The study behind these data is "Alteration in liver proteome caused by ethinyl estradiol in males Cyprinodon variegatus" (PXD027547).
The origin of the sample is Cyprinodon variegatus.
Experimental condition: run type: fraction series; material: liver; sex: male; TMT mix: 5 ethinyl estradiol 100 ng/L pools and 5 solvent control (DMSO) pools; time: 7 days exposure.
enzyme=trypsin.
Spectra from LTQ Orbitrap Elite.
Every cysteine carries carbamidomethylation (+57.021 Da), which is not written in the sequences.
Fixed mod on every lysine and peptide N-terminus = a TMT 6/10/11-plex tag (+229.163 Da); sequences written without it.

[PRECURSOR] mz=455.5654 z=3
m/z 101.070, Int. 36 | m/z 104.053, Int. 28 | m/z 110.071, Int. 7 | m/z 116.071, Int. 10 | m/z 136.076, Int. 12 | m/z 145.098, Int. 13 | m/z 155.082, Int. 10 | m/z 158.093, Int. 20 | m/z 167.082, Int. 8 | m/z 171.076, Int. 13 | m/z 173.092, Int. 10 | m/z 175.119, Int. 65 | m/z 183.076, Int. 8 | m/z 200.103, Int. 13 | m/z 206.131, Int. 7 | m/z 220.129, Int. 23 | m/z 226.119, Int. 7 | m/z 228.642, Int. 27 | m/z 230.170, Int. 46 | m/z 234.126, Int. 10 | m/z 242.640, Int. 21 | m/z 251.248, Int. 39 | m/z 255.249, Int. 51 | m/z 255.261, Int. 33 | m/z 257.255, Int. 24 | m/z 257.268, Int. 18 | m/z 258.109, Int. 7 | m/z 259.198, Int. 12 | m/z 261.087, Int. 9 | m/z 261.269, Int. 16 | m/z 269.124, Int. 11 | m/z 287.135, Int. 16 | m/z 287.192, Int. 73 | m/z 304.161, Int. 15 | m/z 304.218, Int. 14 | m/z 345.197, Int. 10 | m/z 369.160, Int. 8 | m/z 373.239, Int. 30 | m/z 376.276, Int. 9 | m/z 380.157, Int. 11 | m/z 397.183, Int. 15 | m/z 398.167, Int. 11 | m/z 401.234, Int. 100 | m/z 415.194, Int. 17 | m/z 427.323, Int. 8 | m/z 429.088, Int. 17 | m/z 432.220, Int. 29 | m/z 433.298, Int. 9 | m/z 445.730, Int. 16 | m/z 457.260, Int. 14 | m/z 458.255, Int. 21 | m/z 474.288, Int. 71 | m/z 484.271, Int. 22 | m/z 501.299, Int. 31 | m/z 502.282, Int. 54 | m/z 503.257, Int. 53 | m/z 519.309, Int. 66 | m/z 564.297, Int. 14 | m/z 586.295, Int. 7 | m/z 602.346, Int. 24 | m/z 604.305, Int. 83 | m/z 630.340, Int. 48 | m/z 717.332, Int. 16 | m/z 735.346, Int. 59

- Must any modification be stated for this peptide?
  Negative.

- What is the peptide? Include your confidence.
  - GNTQMTAQER - near certain

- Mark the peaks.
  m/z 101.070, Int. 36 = imm. Q | m/z 104.053, Int. 28 = imm. M | m/z 110.071, Int. 7 = ? | m/z 116.071, Int. 10 = ? | m/z 136.076, Int. 12 = ? | m/z 145.098, Int. 13 = internal-TA-CO | m/z 155.082, Int. 10 = internal-TA-H2O | m/z 158.093, Int. 20 = y1-NH3 | m/z 167.082, Int. 8 = ? | m/z 171.076, Int. 13 = ? | m/z 173.092, Int. 10 = internal-TA | m/z 175.119, Int. 65 = y1 | m/z 183.076, Int. 8 = ? | m/z 200.103, Int. 13 = internal-AQ | m/z 206.131, Int. 7 = ? | m/z 220.129, Int. 23 = ? | m/z 226.119, Int. 7 = ? | m/z 228.642, Int. 27 = ? | m/z 230.170, Int. 46 = cleaved tag | m/z 234.126, Int. 10 = ? | m/z 242.640, Int. 21 = ? | m/z 251.248, Int. 39 = ? | m/z 255.249, Int. 51 = ? | m/z 255.261, Int. 33 = ? | m/z 257.255, Int. 24 = ? | m/z 257.268, Int. 18 = ? | m/z 258.109, Int. 7 = internal-QE | m/z 259.198, Int. 12 = a1 | m/z 261.087, Int. 9 = ? | m/z 261.269, Int. 16 = ? | m/z 269.124, Int. 11 = ? | m/z 287.135, Int. 16 = y2-NH3 | m/z 287.192, Int. 73 = b1 | m/z 304.161, Int. 15 = y2 | m/z 304.218, Int. 14 = ? | m/z 345.197, Int. 10 = ? | m/z 369.160, Int. 8 = ? | m/z 373.239, Int. 30 = a2 | m/z 376.276, Int. 9 = ? | m/z 380.157, Int. 11 = ? | m/z 397.183, Int. 15 = ? | m/z 398.167, Int. 11 = ? | m/z 401.234, Int. 100 = b2 | m/z 415.194, Int. 17 = y3-NH3 | m/z 427.323, Int. 8 = ? | m/z 429.088, Int. 17 = ? | m/z 432.220, Int. 29 = y3 | m/z 433.298, Int. 9 = ? | m/z 445.730, Int. 16 = ? | m/z 457.260, Int. 14 = ? | m/z 458.255, Int. 21 = ? | m/z 474.288, Int. 71 = a3 | m/z 484.271, Int. 22 = b3-H2O | m/z 501.299, Int. 31 = ? | m/z 502.282, Int. 54 = b3 | m/z 503.257, Int. 53 = y4 | m/z 519.309, Int. 66 = ? | m/z 564.297, Int. 14 = ? | m/z 586.295, Int. 7 = y5-H2O | m/z 602.346, Int. 24 = a4 | m/z 604.305, Int. 83 = y5 | m/z 630.340, Int. 48 = b4 | m/z 717.332, Int. 16 = y6-H2O | m/z 735.346, Int. 59 = y6

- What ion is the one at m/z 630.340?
  Peak at m/z 630.340, assigned b4: the first 4 residues (GNTQ), charge 1+.

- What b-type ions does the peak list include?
  b1, b2, b3 and b4.

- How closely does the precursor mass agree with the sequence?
  Calculated m/z 455.5645 implies an error of +2.0 ppm.